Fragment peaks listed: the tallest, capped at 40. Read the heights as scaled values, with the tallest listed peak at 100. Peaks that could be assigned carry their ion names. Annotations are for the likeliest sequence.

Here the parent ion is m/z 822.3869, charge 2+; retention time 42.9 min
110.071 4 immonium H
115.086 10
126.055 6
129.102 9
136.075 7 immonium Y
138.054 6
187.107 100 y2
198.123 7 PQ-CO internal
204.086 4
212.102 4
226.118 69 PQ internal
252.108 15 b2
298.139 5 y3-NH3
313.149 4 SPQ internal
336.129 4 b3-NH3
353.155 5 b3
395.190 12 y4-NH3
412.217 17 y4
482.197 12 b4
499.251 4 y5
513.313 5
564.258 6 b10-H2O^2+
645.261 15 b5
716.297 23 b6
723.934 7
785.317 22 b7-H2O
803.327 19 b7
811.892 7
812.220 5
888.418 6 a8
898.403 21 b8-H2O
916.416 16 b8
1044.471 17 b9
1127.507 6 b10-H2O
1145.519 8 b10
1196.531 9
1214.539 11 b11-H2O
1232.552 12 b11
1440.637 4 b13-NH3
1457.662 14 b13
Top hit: NHTEYASIQTSPQPA, firm, 99%
Modified residues: none
Formula: C70H106N20O26
Theoretical neutral mass: 1642.7587 Da
Intensity explained: 86%
Bond coverage: 11 of 14
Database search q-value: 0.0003
Source protein: Tyrosine-protein phosphatase non-receptor type substrate 1 (SIRPA, P78324)
Protein positions: 449-463
Organism: Homo sapiens
Precursor neutral mass: 1642.759 Da
Stretches of unproven order: N1-H2, P12-Q13, P14-A15

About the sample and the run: Sample from Homo sapiens. Conditions of this sample: material: tumor tissue; clinical group: clear cell renal cell carcinoma; extract: HLA class II peptides (Tü39 and L243 immunoprecipitation). Note that the peptides were measured with no protease digestion. Mass spectrometer: LTQ Orbitrap. Fragmentation method: HCD.